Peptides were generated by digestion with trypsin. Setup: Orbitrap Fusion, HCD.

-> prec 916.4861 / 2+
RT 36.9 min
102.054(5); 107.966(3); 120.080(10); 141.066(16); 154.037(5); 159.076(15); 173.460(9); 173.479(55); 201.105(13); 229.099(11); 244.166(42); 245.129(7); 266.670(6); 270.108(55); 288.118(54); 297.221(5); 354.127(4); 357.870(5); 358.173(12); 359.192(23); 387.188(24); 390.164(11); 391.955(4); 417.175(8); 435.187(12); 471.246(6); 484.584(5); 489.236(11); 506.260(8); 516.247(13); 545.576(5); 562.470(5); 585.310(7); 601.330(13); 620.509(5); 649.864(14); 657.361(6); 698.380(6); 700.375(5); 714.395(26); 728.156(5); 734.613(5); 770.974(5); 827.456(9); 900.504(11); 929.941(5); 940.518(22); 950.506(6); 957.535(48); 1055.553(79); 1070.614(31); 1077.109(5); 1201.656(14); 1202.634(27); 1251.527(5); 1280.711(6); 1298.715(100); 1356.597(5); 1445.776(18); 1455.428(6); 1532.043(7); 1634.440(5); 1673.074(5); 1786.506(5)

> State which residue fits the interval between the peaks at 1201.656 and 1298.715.
A difference of 97.059 is observed; it matches proline (P), residue mass 97.053.

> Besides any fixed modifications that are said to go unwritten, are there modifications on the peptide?
Yes, specifically a diglycine remnant of ubiquitin on K13.

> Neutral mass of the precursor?
From (m/z − 1.00728) × 2 we get 1830.958 Da.

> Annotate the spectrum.
1298.715 y11
270.108 b3-18
288.118 b3
957.535 y8
244.166 y2
1070.614 y9
714.395 y12-18(2+)
387.188 b4
359.192 y3
940.518 y8-17
1445.776 y12
141.066 b2-18
159.076 b2
1201.656 y10
649.864 y11(2+)
601.330 y4
201.105 internal-PM-28
516.247 b5-18
358.173 internal-K[+114.0429]D
900.504 y7
229.099 internal-PM
120.080 immonium F
245.129 internal-FP
1280.711 y11-18
102.054 immonium E

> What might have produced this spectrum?
GTEVFPMLGSVLK[+114.0429]DPK
Reliability: very strong